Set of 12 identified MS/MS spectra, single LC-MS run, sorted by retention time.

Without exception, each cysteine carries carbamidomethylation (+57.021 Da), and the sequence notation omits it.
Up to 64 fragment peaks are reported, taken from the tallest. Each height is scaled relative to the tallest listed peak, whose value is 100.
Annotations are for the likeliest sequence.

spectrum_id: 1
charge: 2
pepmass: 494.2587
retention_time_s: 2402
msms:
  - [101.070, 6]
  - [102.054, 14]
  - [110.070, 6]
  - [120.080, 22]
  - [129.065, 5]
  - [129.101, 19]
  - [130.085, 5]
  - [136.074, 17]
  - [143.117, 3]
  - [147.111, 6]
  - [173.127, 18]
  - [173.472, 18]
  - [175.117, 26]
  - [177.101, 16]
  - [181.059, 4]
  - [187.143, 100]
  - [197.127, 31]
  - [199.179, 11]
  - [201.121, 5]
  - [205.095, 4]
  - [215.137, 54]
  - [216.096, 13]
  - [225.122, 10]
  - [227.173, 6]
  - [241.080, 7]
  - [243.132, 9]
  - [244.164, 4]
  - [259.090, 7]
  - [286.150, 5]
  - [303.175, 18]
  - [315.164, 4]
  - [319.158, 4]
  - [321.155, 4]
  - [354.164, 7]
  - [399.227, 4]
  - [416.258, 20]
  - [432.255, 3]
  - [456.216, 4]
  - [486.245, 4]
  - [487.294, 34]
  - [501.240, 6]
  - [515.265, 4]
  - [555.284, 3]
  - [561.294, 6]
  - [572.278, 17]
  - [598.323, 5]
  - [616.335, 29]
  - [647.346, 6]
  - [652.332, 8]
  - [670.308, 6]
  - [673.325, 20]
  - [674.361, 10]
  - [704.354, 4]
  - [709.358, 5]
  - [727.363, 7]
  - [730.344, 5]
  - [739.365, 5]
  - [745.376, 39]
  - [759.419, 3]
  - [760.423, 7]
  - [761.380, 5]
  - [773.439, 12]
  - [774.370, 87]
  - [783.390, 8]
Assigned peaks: 215.137 (a(2)) | 745.376 (y(6)) | 487.294 (y(4)) | 616.335 (y(5)) | 175.117 (y(1)) | 416.258 (y(3)) | 303.175 (y(2)) | 102.054 (a(1)) | 225.122 (b(2)-H2O) | 243.132 (b(2)) | 727.363 (y(6)-H2O) | 354.164 (b(3)-H2O) | 101.070 (imm(Q)) | 598.323 (y(5)-H2O) | 286.150 (y(2)-NH3) | 399.227 (y(3)-NH3)
Peptide: ELEEALQR
Estimated confidence: high, 99%

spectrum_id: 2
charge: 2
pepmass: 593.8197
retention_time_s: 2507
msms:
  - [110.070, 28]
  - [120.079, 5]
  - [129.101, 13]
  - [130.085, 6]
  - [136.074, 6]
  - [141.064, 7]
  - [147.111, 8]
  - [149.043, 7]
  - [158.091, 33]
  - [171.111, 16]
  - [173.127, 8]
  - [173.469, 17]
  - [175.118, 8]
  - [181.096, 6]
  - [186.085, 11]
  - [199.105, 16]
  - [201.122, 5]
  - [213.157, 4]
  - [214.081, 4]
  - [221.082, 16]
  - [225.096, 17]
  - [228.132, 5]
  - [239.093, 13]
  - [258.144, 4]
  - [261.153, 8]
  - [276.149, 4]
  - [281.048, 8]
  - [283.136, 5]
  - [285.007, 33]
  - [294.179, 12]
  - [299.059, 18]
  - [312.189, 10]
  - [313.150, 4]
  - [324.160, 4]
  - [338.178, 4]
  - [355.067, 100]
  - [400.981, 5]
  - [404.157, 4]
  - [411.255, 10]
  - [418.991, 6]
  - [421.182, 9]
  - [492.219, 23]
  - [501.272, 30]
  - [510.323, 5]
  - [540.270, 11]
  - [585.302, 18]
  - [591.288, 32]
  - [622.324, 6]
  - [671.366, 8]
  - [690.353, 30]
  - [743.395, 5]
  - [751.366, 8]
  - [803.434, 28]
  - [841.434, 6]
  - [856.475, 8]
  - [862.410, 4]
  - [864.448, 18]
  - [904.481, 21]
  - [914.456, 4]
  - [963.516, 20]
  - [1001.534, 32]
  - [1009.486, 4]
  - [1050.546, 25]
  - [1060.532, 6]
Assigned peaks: 158.091 (a(2)) | 591.288 (y(5)) | 1001.534 (y(9)) | 501.272 (y(9) 2+) | 690.353 (y(6)) | 803.434 (y(7)) | 492.219 (y(4)) | 904.481 (y(8)) | 585.302 (prec-NH3 2+) | 129.101 (y(1)-H2O) | 294.179 (internal PTL-H2O) | 186.085 (b(2)) | 312.189 (internal PTL) | 411.255 (internal PTLV) | 421.182 (y(3)) | 147.111 (y(1)) | 261.153 (y(2)) | 130.085 (y(1)-NH3) | 283.136 (b(3)) | 510.323 (internal PTLVV) | 404.157 (y(3)-NH3)
Peptide: NAPTLVVACNK
Estimated confidence: fairly high, 90%

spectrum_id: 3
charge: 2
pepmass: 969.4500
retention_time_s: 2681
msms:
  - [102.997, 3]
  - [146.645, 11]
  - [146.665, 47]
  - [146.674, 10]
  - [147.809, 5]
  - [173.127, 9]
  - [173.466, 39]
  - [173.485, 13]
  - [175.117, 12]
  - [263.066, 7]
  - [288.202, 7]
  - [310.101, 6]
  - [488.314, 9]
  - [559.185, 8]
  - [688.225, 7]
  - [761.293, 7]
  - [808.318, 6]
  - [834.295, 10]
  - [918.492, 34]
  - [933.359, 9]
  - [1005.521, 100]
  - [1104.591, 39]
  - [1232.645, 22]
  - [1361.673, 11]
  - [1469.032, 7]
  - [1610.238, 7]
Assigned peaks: 1005.521 (y(10)) | 1104.591 (y(11)) | 918.492 (y(9)) | 1232.645 (y(12)) | 175.117 (y(1)) | 1361.673 (y(13)) | 834.295 (b(8)) | 488.314 (y(4)) | 933.359 (b(9)) | 559.185 (b(6)-H2O) | 288.202 (y(2)) | 688.225 (b(7)-H2O) | 263.066 (internal DM[Oxidation])
Peptide: GGAEDM[Oxidation]EQVSGGTTNTVLR
Estimated confidence: fairly high, 90%

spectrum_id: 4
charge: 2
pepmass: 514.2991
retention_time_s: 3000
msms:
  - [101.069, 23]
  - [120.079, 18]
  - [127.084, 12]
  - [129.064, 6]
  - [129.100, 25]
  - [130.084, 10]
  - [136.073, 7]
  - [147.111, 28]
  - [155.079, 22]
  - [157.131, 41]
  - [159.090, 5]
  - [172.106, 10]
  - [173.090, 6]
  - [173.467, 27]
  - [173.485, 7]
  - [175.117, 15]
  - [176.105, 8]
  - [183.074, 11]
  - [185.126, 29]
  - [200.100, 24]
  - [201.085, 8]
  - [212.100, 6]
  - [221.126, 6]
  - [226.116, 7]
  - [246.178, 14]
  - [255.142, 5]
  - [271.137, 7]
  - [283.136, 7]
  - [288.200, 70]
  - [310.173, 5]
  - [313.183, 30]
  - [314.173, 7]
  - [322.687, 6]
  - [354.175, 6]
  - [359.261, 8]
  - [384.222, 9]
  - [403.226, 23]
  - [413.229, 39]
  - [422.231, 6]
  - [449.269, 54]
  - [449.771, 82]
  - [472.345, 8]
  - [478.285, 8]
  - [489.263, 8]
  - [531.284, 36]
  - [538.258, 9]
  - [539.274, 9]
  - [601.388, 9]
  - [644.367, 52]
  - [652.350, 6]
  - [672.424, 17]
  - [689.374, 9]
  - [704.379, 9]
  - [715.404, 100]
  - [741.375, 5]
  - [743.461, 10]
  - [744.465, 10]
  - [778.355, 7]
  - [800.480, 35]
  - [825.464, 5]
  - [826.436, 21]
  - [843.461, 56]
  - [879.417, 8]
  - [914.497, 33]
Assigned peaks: 715.404 (y(6)) | 288.200 (y(2)) | 843.461 (y(7)) | 644.367 (y(5)) | 157.131 (a(2)) | 413.229 (y(7)-H2O 2+) | 531.284 (y(4)) | 914.497 (y(8)) | 313.183 (b(3)) | 185.126 (b(2)) | 200.100 (internal AQ) | 403.226 (y(3)) | 101.069 (imm(Q)) | 826.436 (y(7)-NH3) | 175.117 (y(1)) | 172.106 (internal AQ-CO) | 384.222 (b(4)) | 271.137 (internal AQA) | 314.173 (y(5)-NH3 2+) | 422.231 (y(7) 2+) | 322.687 (y(5) 2+)
Peptide: LAQALQDLR
Estimated confidence: high, 99%
Looks chimeric with: AGPGAAELIVK, charge 2, m/z 513.30; its peaks: 129.064 (b(2)) | 147.111 (y(1)) | 226.116 (b(3)) | 246.178 (y(2)) | 283.136 (b(4)) | 354.175 (b(5)) | 359.261 (y(3)) | 472.345 (y(4)) | 601.388 (y(5)) | 672.424 (y(6)) | 743.461 (y(7)) | 800.480 (y(8))

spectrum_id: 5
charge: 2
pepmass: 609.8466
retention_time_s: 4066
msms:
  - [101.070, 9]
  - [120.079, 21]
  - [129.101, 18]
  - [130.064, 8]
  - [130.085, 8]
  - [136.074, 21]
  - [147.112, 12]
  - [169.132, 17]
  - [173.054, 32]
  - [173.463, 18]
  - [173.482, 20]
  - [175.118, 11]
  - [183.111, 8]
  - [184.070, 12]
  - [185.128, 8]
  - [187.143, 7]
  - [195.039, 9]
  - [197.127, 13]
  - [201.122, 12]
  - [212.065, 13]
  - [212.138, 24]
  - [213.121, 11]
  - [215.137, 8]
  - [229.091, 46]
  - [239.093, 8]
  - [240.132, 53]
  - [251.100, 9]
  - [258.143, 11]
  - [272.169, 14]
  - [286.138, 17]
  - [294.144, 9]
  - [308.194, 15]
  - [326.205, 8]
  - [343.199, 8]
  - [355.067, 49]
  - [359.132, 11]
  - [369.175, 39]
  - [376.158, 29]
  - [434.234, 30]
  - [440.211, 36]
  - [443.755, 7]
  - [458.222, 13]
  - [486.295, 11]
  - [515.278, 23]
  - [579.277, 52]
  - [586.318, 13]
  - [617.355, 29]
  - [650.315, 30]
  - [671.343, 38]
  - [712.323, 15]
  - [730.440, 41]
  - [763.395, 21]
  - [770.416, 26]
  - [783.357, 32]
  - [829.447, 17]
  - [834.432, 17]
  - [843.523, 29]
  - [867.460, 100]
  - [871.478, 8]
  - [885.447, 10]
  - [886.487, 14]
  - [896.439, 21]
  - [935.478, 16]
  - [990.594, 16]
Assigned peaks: 229.091 (b(2)) | 730.440 (y(6)) | 843.523 (y(7)) | 376.158 (b(3)) | 617.355 (y(5)) | 120.079 (imm(F)) | 129.101 (y(1)-H2O) | 990.594 (y(8)) | 212.065 (b(2)-NH3) | 147.112 (y(1)) | 359.132 (b(3)-NH3) | 258.143 (y(2)-NH3) | 101.070 (imm(Q)) | 130.085 (y(1)-NH3)
Peptide: NNFLLTQLQK
Estimated confidence: high, 99%

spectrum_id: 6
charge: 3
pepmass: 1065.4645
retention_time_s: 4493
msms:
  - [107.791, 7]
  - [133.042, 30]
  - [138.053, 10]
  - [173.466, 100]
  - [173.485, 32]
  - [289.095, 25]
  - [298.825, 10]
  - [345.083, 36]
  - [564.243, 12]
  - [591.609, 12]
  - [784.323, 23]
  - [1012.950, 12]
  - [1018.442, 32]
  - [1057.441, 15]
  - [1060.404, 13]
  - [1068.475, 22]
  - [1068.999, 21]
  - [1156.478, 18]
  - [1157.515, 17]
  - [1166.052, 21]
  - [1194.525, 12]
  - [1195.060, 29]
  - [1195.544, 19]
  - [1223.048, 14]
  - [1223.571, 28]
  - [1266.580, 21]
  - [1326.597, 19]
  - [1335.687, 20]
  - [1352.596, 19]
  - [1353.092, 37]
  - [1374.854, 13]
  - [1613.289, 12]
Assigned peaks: 1353.092 (y(26) 2+ isotope) | 345.083 (b(3)-H2O) | 1018.442 (y(18) 2+) | 133.042 (imm(C(cam))) | 289.095 (internal GCA) | 784.323 (y(7)) | 1166.052 (y(21) 2+) | 1266.580 (y(24) 2+) | 1352.596 (y(26) 2+) | 1326.597 (y(12)) | 1156.478 (y(10)) | 1157.515 (y(21)-NH3 2+) | 1057.441 (y(9)) | 1223.048 (y(23) 2+) | 1060.404 (b(11)) | 564.243 (y(5))
Peptide: DSCQGDSGGPVVCNGQLHGIVSWGYGCAEK
Estimated confidence: fairly high, 90%

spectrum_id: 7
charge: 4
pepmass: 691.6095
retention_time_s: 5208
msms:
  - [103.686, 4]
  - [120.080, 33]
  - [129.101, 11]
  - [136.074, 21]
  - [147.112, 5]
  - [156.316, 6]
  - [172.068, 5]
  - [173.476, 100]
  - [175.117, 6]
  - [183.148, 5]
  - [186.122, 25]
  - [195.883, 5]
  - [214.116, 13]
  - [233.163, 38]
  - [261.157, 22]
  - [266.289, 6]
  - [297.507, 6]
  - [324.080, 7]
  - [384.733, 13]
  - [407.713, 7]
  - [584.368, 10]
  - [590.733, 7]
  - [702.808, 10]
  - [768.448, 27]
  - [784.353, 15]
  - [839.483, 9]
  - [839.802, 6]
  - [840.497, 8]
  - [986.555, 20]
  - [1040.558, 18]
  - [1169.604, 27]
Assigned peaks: 233.163 (a(2)) | 120.080 (imm(F)) | 768.448 (y(7)) | 261.157 (b(2)) | 986.555 (y(9)) | 784.353 (b(13) 2+) | 384.733 (y(7) 2+) | 129.101 (y(1)-H2O) | 584.368 (y(5)) | 839.483 (y(8)) | 147.112 (y(1))
Peptide: FIIDGWHEKDPDNPLFAPSPLLNK
Estimated confidence: fairly high, 90%

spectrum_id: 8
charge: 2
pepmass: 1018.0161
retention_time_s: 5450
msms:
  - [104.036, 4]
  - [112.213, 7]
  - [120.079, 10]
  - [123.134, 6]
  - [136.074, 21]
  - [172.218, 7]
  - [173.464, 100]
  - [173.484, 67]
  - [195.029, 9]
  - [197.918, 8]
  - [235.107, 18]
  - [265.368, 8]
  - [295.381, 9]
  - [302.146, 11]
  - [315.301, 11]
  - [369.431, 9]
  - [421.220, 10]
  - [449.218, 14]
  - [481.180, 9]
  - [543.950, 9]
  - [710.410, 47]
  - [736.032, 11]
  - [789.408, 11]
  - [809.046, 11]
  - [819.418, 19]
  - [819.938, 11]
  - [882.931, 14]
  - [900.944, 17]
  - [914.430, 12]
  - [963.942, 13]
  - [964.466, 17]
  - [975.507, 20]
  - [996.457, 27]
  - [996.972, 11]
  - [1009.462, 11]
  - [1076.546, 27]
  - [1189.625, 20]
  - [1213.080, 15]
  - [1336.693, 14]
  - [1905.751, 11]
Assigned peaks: 1076.546 (y(10)) | 136.074 (imm(Y)) | 1189.625 (y(11)) | 975.507 (y(9)) | 819.418 (y(15) 2+) | 235.107 (b(2)) | 900.944 (y(16) 2+) | 1336.693 (y(12)) | 302.146 (internal PGF) | 789.408 (y(7)) | 120.079 (imm(F))
Peptide: AYYPGFFLTSVDGQIQTK
Estimated confidence: fairly high, 90%

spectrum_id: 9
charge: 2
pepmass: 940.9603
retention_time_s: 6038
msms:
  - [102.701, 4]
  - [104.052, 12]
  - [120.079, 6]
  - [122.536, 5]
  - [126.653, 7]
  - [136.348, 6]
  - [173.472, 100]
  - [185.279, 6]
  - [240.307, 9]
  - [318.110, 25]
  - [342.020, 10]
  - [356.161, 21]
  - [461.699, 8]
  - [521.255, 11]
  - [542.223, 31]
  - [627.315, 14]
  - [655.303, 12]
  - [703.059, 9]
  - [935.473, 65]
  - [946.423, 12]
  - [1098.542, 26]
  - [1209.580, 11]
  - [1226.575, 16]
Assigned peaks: 935.473 (y(9)) | 542.223 (b(5)) | 1098.542 (y(10)) | 318.110 (internal MEG) | 356.161 (b(3)) | 627.315 (a(6)) | 104.052 (imm(M)) | 655.303 (b(6)) | 946.423 (b(8)) | 1209.580 (y(11)-NH3) | 521.255 (y(5)) | 120.079 (imm(F))
Peptide: [Gln->pyro-Glu]-QLMEGIQYPFGLTTDGK
Estimated confidence: fairly high, 90%

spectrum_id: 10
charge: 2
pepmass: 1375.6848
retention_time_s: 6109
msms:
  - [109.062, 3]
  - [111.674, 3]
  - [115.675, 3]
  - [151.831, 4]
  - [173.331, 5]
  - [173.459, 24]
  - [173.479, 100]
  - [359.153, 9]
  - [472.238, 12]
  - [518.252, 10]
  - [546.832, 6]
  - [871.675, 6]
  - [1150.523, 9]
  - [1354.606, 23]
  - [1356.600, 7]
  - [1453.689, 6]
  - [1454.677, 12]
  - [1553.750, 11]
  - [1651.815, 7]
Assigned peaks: 1354.606 (y(12)) | 472.238 (b(5)) | 518.252 (y(5)) | 359.153 (b(4)) | 1150.523 (y(10)) | 1651.815 (y(15)) | 1453.689 (y(13))
Peptide: SAEALLDANDVVVVGFFQDLEGENAK
Estimated confidence: fairly high, 90%

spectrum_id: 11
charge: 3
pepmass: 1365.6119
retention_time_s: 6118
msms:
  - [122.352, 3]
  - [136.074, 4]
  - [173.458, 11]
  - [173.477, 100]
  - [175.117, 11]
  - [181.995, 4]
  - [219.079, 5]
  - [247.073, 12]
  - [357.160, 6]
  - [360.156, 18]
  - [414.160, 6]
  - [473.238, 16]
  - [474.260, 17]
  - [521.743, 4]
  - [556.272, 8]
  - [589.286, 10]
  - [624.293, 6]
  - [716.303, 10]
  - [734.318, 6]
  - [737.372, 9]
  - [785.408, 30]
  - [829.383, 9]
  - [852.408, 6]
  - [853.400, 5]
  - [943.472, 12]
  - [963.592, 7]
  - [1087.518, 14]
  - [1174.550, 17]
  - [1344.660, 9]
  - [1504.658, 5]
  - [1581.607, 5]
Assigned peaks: 785.408 (y(7)) | 360.156 (b(3)) | 1174.550 (y(12)) | 474.260 (y(4)) | 473.238 (b(4)) | 1087.518 (y(11)) | 943.472 (y(9)) | 247.073 (b(2)) | 175.117 (y(1)) | 716.303 (b(6)-H2O) | 589.286 (y(5)) | 1344.660 (y(14)) | 829.383 (b(7)-H2O) | 414.160 (internal PDSN) | 624.293 (internal PDSNPL) | 734.318 (b(6)) | 219.079 (a(2)) | 136.074 (imm(Y))
Peptide: DMILCTIPDSNPLLDYADYGCYCGLSGSGTPVDALDR
Estimated confidence: fairly high, 90%

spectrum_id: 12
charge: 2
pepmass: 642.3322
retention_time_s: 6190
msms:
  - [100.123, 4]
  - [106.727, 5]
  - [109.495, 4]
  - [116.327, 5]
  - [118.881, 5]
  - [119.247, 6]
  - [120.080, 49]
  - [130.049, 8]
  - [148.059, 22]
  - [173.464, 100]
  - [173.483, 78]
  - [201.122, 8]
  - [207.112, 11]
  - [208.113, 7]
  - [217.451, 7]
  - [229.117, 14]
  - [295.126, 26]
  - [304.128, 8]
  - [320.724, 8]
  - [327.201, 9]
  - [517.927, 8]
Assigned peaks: 120.080 (imm(F)) | 295.126 (y(2)) | 148.059 (y(1)) | 229.117 (b(2)) | 327.201 (internal VLN) | 130.049 (y(1)-H2O) | 201.122 (a(2))
Peptide: EVVLNFLSSFE
Estimated confidence: fairly high, 90%

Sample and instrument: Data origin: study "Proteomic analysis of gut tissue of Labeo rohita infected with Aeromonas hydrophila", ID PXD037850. Organism: Labeo rohita. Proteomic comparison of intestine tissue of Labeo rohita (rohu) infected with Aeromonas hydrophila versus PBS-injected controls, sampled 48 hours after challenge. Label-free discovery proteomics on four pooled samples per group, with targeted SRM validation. Sample conditions: material: intestine tissue; treatment: vehicle (PBS injection); time: 48 hours post infection. Digestion protease: trypsin. MS2 spectra: HCD, acquired on Orbitrap Fusion.